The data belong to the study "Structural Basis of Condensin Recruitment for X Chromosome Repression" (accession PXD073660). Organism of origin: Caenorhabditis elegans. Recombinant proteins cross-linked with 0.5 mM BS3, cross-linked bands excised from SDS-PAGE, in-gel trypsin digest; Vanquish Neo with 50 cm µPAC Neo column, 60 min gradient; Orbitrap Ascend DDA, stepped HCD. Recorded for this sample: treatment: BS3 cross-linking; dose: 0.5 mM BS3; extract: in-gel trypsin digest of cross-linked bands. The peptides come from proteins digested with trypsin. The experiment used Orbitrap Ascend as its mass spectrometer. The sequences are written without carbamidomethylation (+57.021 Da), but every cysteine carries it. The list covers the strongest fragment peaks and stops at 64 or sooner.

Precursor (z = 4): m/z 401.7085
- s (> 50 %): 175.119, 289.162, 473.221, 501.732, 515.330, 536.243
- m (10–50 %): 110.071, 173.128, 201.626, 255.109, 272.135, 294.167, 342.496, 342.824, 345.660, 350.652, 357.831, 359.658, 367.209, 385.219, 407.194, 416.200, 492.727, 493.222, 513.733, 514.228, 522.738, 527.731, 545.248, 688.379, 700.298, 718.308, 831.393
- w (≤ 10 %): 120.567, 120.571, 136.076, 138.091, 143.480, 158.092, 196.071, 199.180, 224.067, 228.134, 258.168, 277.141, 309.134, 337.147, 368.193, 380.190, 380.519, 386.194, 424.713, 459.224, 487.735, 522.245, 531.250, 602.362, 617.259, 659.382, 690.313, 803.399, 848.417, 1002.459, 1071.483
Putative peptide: HRYCTLNGSILNR [99%]
Elemental formula: C67H110N24O20S; Theoretical neutral mass: 1602.8049 Da; Error: +0.0 ppm; Share of listed intensity explained: 72%; Cleavages seen: 10 of 12; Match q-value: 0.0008; Source protein: Chromosome condensation protein dpy-27 (dpy-27, P48996); Taxon: Caenorhabditis elegans; Observed mass: 1602.805 Da
Ion assignments: 175.119: y1; 289.162: y2; 201.626: y3++; 515.330: y4; 258.168: y4++; 602.362: y5; 659.382: y6; 294.167: b2; 617.259: b4; 309.134: b4++; 718.308: b5; 359.658: b5++; 831.393: b6; 416.200: b6++; 473.221: b7++; 1002.459: b8; 501.732: b8++; 545.248: b9++; 158.092: y1-NH3; 272.135: y2-NH3; 385.219: y3-NH3; 277.141: b2-NH3; 700.298: b5-H2O; 350.652: b5-H2O++; 407.194: b6-H2O++; 492.727: b8-H2O++; 493.222: b8-NH3++; 1071.483: b9-H2O; 536.243: b9-H2O++; 690.313: a5; 803.399: a6; 228.134: int(LN); 110.071: immonium H; 136.076: immonium Y